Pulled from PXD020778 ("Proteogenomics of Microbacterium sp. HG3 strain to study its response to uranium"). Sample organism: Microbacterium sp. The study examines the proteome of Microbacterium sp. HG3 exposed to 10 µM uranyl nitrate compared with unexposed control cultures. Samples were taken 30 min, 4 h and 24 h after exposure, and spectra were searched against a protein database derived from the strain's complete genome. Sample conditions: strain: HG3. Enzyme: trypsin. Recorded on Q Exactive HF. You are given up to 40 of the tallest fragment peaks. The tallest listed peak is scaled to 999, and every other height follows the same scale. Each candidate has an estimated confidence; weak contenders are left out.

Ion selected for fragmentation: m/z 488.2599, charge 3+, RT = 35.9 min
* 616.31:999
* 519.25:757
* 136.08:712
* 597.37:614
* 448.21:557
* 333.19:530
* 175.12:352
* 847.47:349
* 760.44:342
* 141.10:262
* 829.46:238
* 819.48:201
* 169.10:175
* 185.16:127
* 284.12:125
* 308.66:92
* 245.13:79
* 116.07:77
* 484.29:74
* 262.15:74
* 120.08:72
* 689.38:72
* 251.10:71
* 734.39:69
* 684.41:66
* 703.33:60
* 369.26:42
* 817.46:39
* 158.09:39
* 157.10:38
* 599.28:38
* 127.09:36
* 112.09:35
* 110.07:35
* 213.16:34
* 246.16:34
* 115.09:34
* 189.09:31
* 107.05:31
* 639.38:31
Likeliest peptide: LVRLDYSPADASR
ID confidence: confident
Error: +0.2 ppm | Intensity explained: 91% | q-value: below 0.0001 | Precursor neutral mass: 1461.758 Da | Residues the ladder does not order: L1-V2, L4-D5
Annotated peaks: 616.31 [y6], 519.25 [y5], 136.08 [immonium Y], 597.37 [b5], 448.21 [y4], 333.19 [y3], 175.12 [y1], 847.47 [b7], 760.44 [b6], 141.10 [internal PA-CO], 829.46 [b7-H2O], 819.48 [a7], 169.10 [internal PA], 185.16 [a2], 284.12 [internal PAD], 308.66 [y6^2], 245.13 [y2-NH3], 484.29 [internal VRLD], 262.15 [y2], 251.10 [internal YS], 703.33 [y7], 369.26 [b3], 158.09 [y1-NH3], 599.28 [y6-NH3], 112.09 [immonium R-NH3], 213.16 [b2]